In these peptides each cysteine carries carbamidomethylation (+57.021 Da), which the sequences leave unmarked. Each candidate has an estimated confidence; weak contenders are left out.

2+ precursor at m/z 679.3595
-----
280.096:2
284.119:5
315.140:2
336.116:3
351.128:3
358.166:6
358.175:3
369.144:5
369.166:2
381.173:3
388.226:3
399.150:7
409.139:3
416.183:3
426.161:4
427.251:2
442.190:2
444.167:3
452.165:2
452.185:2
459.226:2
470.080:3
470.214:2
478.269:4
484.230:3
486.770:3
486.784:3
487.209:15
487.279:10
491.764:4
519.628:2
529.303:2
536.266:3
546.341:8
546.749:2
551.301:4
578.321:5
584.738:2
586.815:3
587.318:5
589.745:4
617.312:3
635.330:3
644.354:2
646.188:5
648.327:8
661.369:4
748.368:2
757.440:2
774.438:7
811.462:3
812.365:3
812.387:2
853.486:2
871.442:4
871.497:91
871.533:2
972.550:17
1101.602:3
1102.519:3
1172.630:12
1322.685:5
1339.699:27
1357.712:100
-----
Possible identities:
1) ANAETPLDAKTAR | high
Molecular formula: C56H96N18O21 | Theoretical neutral mass: 1356.6997 Da | From protein: Pyruvate, phosphate dikinase (CCNA_01538, A0A0H3C7L8) | Residues: 558-570 | Precursor neutral mass: 1356.704 Da
Fragment annotation:
y5: 546.34
y6: 661.37
y7: 774.44
y8: 871.50
y9: 972.55
y9++: 486.78
y10: 1101.60
y10++: 551.30
y11: 1172.63
y11++: 586.82
b5: 487.21
b8: 812.39
y5-NH3: 529.30
y8-H2O: 853.49
y8-H2O++: 427.25
y9-NH3++: 478.27
y12-NH3++: 635.33
b4-NH3: 369.14
p: 1357.71

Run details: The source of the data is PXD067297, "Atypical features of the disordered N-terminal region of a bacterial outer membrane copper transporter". Source species: Caulobacter vibrioides NA1000. The sample: strain: NA1000; medium: PYE. The proteins were cleaved with trypsin. Instrument = timsTOF Pro.